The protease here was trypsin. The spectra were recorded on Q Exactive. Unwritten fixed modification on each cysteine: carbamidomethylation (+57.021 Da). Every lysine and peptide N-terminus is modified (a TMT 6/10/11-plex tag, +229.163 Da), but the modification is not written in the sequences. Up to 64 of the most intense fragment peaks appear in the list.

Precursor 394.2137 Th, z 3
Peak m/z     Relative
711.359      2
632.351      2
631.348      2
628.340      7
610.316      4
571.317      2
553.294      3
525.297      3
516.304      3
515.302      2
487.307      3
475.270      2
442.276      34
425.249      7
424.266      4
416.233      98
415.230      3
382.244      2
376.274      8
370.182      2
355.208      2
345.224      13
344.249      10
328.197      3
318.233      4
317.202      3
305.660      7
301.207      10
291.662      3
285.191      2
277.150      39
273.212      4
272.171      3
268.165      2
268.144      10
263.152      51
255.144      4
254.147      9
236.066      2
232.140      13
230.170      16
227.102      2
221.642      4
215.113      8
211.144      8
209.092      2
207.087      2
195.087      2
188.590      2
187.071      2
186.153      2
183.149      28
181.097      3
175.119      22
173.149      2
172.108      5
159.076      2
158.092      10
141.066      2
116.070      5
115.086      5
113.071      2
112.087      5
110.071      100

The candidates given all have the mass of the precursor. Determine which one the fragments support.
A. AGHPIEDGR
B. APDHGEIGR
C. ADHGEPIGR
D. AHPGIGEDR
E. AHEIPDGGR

Option C. Ion matches (b and y): 3 for A, 4 for B, 14 for C, 3 for D and 3 for E.

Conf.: 99%
Ions assigned:
imm(H)	110.07
imm(R-NH3)	112.09
y1-NH3	158.09
GE-CO internal	159.08
y1	175.12
PI-CO internal	183.15
GE internal	187.07
HG internal	195.09
EP-H2O internal	209.09
PI internal	211.14
y2-NH3	215.11
y4++	221.64
EP internal	227.10
tag ion	230.17
y2	232.14
b3-H2O++	268.14
PIG internal	268.17
a1	273.21
b3++	277.15
b1	301.21
b4++	305.66
y3-NH3	328.20
y3	345.22
b5++	370.18
b2	416.23
y4-H2O	424.27
y4-NH3	425.25
y4	442.28
a3	525.30
b3	553.29
y5	571.32
b4	610.32
y6	628.34